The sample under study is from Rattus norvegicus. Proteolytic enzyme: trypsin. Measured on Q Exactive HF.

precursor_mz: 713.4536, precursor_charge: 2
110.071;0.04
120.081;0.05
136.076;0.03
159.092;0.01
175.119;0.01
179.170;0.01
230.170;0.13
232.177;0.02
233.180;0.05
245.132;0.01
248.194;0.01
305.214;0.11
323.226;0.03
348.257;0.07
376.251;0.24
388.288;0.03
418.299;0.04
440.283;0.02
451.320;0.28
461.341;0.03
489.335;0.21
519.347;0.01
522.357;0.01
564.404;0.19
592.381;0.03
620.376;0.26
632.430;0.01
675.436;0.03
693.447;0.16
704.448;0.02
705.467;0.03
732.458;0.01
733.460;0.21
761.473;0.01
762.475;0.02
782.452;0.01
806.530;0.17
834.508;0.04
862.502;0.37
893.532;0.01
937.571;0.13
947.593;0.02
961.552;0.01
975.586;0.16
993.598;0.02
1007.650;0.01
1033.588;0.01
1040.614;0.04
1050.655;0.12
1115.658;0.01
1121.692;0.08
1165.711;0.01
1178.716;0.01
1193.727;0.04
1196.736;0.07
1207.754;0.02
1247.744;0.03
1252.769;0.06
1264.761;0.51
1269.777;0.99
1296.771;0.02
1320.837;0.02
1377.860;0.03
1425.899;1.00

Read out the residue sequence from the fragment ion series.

Precursor m/z 713.4536, charge 2+, neutral mass 1424.893 Da.

y series, reading in from the C-terminus, initial value water plus a proton (19.018):
y1 451.320: +432.302 = K(+304.21)
y2 564.404: +113.084 = L/I
y3 693.447: +129.043 = E
y4 806.530: +113.083 = L/I
y5 937.571: +131.041 = M
y6 1050.655: +113.084 = L/I
Intact peptide (MH+) less the final y ion: 375.24 = A with the terminal +304.21

From the N-terminus, the b series, with one proton (1.007) as its origin:
b1 376.251: +375.244 = A with the terminal +304.21
b2 489.335: +113.084 = L/I
b3 620.376: +131.041 = M
b4 733.460: +113.084 = L/I
b5 862.502: +129.042 = E
b6 975.586: +113.084 = L/I
Final b -> MH+ less water: 432.30 = K(+304.21)

The sequence assigned to this spectrum is [TMTpro]-ALMLELK[TMTpro], and its computed mass is 1424.892 Da. The mass differences alone cannot distinguish L from I.

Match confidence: confident
Matched peaks: 245.132 -> internal LM | 305.214 -> cleaved tag | 348.257 -> a1+ | 376.251 -> b1+ | 451.320 -> y1+ | 461.341 -> a2+ | 489.335 -> b2+ | 564.404 -> y2+ | 592.381 -> a3+ | 620.376 -> b3+ | 675.436 -> y3-H2O+ | 693.447 -> y3+ | 704.448 -> precursor-H2O++ | 705.467 -> a4+ | 733.460 -> b4+ | 806.530 -> y4+ | 834.508 -> a5+ | 862.502 -> b5+ | 937.571 -> y5+ | 947.593 -> a6+ | 975.586 -> b6+ | 1050.655 -> y6+ | 1425.899 -> precursor+